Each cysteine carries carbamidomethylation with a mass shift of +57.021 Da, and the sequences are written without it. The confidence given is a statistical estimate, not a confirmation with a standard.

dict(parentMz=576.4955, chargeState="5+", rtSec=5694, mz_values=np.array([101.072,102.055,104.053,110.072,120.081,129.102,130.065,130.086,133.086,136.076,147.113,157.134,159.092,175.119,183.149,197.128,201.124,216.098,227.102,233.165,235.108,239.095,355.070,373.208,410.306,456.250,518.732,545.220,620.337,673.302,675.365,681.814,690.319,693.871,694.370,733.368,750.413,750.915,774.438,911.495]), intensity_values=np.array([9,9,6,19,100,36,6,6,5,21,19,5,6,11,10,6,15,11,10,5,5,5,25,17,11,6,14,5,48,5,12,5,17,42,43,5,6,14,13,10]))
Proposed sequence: KGDEDFTKDITELFSQLHVSSKPEK [very likely]
Modified residues: none
Molecular formula: C127H200N32O44
Monoisotopic mass: 2877.4396 Da
Precursor error: +0.5 ppm
Share of listed intensity explained: 74%
Bond coverage: 10 of 24
Protein: Protein FAM114A2 (FAM114A2, Q9NRY5)
Residues: 304-328
Organism: Homo sapiens
Order not shown by the fragments: K1-D5, F6-D9, I10-E12, S15-L17, S20-K22, P23-E24
Peak identities: immonium F 120.081, y11++ 620.337, y12++ iso1 694.370, y12++ 693.871, y1-H2O 129.102, immonium H 110.072, y1 147.113, b12++ 690.319, y3 373.208, b9++ 518.732, y7 774.438, y6 675.365, int. SQ 216.098, int. PE 227.102, y8 911.495, immonium Q 101.072, immonium E 102.055, y1-NH3 130.086, y8++ 456.250, y13++ 750.413, int. FS 235.108, b5 545.220

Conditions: Species: Homo sapiens. Experimental condition: material: kidney tissue; method: LC-MS/MS, Q Exactive HF. Digestion protease: trypsin. Method used for fragmentation: HCD.